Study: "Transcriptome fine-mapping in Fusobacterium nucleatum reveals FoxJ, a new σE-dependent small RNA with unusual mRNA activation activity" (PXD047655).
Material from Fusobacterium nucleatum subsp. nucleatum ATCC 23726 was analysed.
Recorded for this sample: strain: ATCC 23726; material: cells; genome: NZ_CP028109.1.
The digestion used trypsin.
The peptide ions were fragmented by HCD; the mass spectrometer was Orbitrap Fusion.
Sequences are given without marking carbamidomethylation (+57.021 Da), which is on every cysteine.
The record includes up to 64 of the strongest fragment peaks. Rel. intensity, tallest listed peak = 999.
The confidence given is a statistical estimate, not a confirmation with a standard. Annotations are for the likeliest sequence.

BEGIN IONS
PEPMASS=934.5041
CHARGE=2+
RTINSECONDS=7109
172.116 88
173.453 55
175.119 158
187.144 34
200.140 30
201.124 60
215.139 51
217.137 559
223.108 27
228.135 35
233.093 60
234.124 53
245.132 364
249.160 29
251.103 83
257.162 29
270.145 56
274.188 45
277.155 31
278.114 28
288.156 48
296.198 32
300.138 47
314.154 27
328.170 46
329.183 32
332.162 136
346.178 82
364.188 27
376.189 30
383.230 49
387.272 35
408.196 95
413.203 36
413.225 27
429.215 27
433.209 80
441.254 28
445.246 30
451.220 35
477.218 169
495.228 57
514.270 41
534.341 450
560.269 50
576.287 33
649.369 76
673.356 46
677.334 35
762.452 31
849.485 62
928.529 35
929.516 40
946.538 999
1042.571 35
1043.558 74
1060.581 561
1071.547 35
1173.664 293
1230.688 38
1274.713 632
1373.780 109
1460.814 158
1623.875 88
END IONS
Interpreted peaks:
175.119  y1+
274.188  y2+
387.272  y3+
534.341  y4+
649.369  y5+
762.452  y6+
849.485  y7+
946.538  y8+
1060.581  y9+
1173.664  y10+
1274.713  y11+
1373.780  y12+
1460.814  y13+
1623.875  y14+
245.132  b2+
408.196  b3+
495.228  b4+
257.162  y2-NH3+
928.529  y8-H2O+
929.516  y8-NH3+
1042.571  y9-H2O+
1043.558  y9-NH3+
477.218  b4-H2O+
576.287  b5-H2O+
677.334  b6-H2O+
217.137  a2+
187.144  int. TL-CO
200.140  int. LN-CO
201.124  int. VT
215.139  int. TL
223.108  int. YS-CO
228.135  int. LN
233.093  int. YS-H2O
249.160  int. IY-CO
251.103  int. YS
270.145  int. SVT-H2O
277.155  int. IY
288.156  int. SVT
329.183  int. TLN
346.178  int. IYS-H2O
364.188  int. IYS
376.189  int. IDF
413.203  int. PSID
451.220  int. YSVT
560.269  int. PSIDF
673.356  int. PSIDFI
ID: MIYSVTLNPSIDFIVR
Assignment confidence: 99%
Monoisotopic mass: 1866.9914 Da; Precursor error: +1.2 ppm; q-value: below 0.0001; Measured neutral mass: 1866.994 Da; Order taken from the database: M1-I2